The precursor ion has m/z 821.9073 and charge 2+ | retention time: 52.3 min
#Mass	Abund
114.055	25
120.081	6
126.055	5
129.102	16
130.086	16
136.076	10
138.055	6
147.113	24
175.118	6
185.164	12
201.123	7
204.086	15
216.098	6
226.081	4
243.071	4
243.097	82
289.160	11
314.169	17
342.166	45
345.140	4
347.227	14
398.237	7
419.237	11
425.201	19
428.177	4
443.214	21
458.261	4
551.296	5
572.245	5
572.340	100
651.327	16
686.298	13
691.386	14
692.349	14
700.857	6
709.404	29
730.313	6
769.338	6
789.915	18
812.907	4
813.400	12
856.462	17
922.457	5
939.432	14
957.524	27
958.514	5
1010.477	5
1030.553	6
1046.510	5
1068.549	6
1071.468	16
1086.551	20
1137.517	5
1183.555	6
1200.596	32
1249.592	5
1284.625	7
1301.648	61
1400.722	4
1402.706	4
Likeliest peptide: [Acetyl]-AEVTNETFHPQSIK [99%]
Mods: acetylation on the N-terminus
Formula: C72H111N19O25
Explained intensity: 79%
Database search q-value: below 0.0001
Measured neutral mass: 1641.800 Da
Residues whose order the peaks leave open: P10-Q11, S12-I13
Interpreted peaks:
m/z 114.055: b1
m/z 120.081: Imm-F
m/z 129.102: y1-H2O
m/z 130.086: y1-NH3
m/z 147.113: y1
m/z 201.123: int VT
m/z 216.098: int TN
m/z 243.097: b2
m/z 314.169: a3
m/z 342.166: b3
m/z 345.140: int TNE
m/z 347.227: y3
m/z 425.201: b4-H2O
m/z 443.214: b4
m/z 458.261: y4-NH3
m/z 572.340: y5
m/z 651.327: y11++
m/z 686.298: b6
m/z 691.386: y6-H2O
m/z 692.349: y12-NH3++
m/z 700.857: y12++
m/z 709.404: y6
m/z 769.338: b7-H2O
m/z 812.907: parent-H2O++
m/z 813.400: parent-NH3++
m/z 856.462: y7
m/z 957.524: y8
m/z 1068.549: y9-H2O
m/z 1071.468: b9
m/z 1086.551: y9
m/z 1183.555: y10-NH3
m/z 1200.596: y10
m/z 1284.625: y11-NH3
m/z 1301.648: y11
m/z 1400.722: y12

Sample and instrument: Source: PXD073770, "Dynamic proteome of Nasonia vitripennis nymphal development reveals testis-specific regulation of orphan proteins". This one is from Nasonia vitripennis. The digestion used trypsin. The experiment used Q Exactive HF as its mass spectrometer.